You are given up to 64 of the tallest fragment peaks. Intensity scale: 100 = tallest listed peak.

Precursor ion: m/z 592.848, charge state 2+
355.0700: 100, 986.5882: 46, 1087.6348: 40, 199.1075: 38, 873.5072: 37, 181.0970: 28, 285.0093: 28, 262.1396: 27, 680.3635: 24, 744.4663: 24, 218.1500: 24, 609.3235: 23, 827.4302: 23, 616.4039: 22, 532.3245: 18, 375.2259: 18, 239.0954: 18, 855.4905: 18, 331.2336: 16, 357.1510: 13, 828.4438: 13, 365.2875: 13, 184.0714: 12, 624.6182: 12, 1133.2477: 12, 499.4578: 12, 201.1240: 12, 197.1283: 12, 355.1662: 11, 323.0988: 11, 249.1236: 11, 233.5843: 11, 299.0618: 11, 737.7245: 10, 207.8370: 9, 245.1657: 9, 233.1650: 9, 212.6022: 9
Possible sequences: {"PTIEQLTALAK": "very strong, 99%"}
Molecular formula: C53H93N13O17 | Monoisotopic mass: 1183.6812 Da | Intensity explained: 39% | Measured neutral mass: 1183.681 Da | Cleavage: one end was not made by the enzyme | Residues whose order the peaks leave open: L6-A8, A10-K11
Ions assigned:
m/z 181.0970: b2-H2O
m/z 199.1075: b2
m/z 201.1240: y2-NH3
m/z 218.1500: y2
m/z 331.2336: y3
m/z 616.4039: y6
m/z 744.4663: y7
m/z 855.4905: y8-H2O
m/z 873.5072: y8
m/z 986.5882: y9
m/z 1087.6348: y10

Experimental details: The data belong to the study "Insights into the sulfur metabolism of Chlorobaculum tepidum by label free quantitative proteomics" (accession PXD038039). The origin of the sample is Chlorobaculum tepidum TLS. Sample conditions: material: extracellular sulfur globules; time: 20 hours post incubation. Enzymatic digestion was performed using trypsin. Fragment ions were generated by HCD.